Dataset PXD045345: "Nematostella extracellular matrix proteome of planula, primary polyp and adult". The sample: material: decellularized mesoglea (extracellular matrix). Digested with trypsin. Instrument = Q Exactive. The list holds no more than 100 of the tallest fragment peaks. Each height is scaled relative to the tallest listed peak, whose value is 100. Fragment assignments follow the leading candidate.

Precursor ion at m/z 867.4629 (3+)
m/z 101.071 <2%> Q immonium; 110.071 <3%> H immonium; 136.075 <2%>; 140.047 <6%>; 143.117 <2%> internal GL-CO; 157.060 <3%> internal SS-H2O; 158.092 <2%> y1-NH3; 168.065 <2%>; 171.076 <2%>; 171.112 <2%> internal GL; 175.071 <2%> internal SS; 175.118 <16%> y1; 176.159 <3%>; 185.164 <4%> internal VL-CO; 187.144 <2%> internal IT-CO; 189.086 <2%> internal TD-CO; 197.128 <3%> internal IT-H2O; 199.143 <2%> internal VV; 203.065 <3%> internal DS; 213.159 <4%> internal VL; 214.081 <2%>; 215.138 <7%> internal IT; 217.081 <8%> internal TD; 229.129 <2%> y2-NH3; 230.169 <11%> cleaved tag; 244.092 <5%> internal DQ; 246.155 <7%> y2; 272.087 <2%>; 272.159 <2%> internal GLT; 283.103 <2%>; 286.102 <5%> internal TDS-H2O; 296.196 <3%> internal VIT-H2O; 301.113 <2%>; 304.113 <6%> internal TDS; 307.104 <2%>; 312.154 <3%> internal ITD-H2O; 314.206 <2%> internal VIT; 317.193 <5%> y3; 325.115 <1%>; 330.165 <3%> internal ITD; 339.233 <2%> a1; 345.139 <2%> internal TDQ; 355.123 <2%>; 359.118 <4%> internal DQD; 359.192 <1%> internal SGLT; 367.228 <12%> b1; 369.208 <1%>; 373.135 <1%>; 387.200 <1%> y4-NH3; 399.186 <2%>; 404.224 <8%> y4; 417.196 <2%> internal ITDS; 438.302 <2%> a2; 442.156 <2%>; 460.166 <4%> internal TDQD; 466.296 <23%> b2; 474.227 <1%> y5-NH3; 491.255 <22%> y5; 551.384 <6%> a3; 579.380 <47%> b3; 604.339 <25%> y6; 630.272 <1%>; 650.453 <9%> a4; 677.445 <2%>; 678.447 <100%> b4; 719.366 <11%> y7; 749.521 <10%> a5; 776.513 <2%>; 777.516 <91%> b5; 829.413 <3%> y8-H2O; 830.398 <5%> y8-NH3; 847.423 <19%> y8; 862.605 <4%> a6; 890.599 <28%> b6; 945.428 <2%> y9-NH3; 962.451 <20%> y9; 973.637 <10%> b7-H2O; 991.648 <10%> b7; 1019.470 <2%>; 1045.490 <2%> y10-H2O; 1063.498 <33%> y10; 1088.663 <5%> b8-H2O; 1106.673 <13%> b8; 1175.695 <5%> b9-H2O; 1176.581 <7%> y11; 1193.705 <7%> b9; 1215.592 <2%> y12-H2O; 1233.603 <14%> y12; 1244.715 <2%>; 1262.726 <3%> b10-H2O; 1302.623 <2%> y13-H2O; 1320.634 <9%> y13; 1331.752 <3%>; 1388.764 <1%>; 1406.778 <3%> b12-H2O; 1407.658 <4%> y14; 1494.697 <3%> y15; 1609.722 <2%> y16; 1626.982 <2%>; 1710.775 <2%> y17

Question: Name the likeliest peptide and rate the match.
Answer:
* [+229.1629]-HVLVVITDSSSGLTDQDISSAAR (confidence 0.99)

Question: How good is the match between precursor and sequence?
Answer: m/z calculated: 867.4625. Resulting error: +0.5 ppm.

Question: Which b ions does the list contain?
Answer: b1, b2, b3, b4, b5, b6, b7, b8 and b9.